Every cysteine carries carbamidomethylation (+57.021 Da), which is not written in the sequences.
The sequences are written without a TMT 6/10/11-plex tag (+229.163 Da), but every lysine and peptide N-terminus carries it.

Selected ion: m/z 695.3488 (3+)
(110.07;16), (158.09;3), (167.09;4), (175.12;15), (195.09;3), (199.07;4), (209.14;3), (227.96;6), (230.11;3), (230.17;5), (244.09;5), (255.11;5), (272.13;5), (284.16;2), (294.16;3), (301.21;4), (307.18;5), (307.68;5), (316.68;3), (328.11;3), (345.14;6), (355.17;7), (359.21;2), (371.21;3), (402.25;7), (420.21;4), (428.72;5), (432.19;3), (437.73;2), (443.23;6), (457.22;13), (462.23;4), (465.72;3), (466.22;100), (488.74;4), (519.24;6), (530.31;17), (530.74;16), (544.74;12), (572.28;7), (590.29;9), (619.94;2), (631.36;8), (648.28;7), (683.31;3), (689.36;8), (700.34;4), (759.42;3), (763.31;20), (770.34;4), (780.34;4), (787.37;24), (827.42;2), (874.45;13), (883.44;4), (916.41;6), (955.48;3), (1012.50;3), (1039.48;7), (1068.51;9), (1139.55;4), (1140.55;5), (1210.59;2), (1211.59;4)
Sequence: ATQTQDAAGGAGHVQTADR
Certainty: 99%
Modifications: only the fixed ones | Monoisotopic mass: 2083.0245 Da | Precursor mass error: +0.0 ppm | Explained intensity: 32% | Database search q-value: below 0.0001 | Source protein: GH15728p (Dmel\CG13917, Q9W0D3) | Residues: 1524-1542 | Taxon: Drosophila melanogaster | Precursor neutral mass: 2083.025 Da
Identified fragments: b3+ = 530.31, immonium H = 110.07, y1+ = 175.12, b6+ = 874.45, y5+ = 590.29, y11+ = 1068.51, y6+ = 689.36, b4+ = 631.36, y5-H2O+ = 572.28, b2+ = 402.25, TQD internal = 345.14, intact tag = 230.17, y12+ M+1 = 1140.55, y2-H2O+ = 272.13, b1+ = 301.21, y8+ = 883.44, y4+ = 462.23, y12+ = 1139.55, y1-NH3+ = 158.09, b5+ = 759.42, GHV internal = 294.16, y13+ = 1210.59

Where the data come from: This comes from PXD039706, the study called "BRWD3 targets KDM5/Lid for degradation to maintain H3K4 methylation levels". Origin (species): Drosophila melanogaster. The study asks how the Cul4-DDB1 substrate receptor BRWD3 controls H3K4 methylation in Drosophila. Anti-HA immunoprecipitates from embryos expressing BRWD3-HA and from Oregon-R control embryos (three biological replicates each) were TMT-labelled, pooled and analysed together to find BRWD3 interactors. Sample conditions: material: embryos; time: 18-24 h after egg laying; extract: anti-HA immunoprecipitation; mixed conditions: BRWD3-HA IP and Oregon-R control IP, 3 replicates each. The protein sample was treated with trypsin for digestion. MS instrument: Orbitrap Fusion | fragmentation: HCD.